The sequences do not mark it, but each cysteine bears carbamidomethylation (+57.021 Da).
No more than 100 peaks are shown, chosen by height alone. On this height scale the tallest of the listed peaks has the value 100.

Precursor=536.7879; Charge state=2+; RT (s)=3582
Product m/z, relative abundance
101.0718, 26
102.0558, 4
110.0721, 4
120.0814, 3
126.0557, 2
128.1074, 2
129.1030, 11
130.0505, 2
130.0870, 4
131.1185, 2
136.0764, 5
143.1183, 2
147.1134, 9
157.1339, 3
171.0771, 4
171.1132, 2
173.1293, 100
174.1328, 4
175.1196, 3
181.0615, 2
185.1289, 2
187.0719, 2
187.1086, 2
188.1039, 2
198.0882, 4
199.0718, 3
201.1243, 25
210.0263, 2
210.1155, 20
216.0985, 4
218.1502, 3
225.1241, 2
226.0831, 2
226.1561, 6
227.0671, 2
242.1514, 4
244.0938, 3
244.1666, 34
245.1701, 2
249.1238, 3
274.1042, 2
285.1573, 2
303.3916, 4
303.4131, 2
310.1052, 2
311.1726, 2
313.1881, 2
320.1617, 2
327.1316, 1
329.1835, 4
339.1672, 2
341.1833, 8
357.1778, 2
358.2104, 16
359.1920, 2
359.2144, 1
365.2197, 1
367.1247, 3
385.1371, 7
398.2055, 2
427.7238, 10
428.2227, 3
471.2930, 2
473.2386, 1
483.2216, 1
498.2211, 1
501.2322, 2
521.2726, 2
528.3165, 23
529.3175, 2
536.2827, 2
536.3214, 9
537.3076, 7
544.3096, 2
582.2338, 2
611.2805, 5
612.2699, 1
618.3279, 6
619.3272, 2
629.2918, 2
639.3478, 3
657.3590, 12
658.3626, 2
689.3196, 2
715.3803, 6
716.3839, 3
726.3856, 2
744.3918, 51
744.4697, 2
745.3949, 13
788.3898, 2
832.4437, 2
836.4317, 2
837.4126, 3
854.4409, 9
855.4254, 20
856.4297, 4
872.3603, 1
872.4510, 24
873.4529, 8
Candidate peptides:
1) SLQSEGLNPK 99%
Formula: C45H77N13O17 | Calculated mass: 1071.5560 Da | Mass error: +4.9 ppm | Intensity explained: 73% | Bond coverage: 8 of 9 | Protein: Leucine-rich PPR motif-containing protein, mitochondrial (bsf, Q9VJ86) | Protein positions: 376-385 | Organism: Drosophila melanogaster
Assignments: 147.1134 (y1), 244.1666 (y2), 358.2104 (y3), 471.2930 (y4), 528.3165 (y5), 657.3590 (y6), 744.3918 (y7), 872.4510 (y8), 201.1243 (b2), 329.1835 (b3), 129.1030 (y1-H2O), 130.0870 (y1-NH3), 226.1561 (y2-H2O), 341.1833 (y3-NH3), 639.3478 (y6-H2O), 726.3856 (y7-H2O), 854.4409 (y8-H2O), 855.4254 (y8-NH3), 427.7238 (y8-H2O²⁺), 311.1726 (b3-H2O), 398.2055 (b4-H2O), 173.1293 (a2), 143.1183 (internal GL-CO), 171.1132 (internal GL), 187.0719 (internal EG), 188.1039 (internal QS-CO), 198.0882 (internal QS-H2O), 216.0985 (internal QS), 242.1514 (internal LQ), 274.1042 (internal SEG), 285.1573 (internal GLN), 101.0718 (immonium Q), 102.0558 (immonium E), 174.1328 (a2 iso1), 245.1701 (y2 iso1), 359.2144 (y3 iso1), 428.2227 (y8-H2O²⁺ iso1), 529.3175 (y5 iso1), 658.3626 (y6 iso1), 745.3949 (y7 iso1), 856.4297 (y8-NH3 iso1), 873.4529 (y8 iso1)

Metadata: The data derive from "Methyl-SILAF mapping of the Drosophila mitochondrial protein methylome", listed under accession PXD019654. The sample material stems from Drosophila melanogaster. Larvae grown on holidic food with light or isotope-labelled serine; total larval proteins reduced, alkylated, trypsin-digested, desalted on C18; LC-MS/MS on Q Exactive HF. Enzyme used for proteolysis: trypsin. The peptide ions were fragmented by HCD.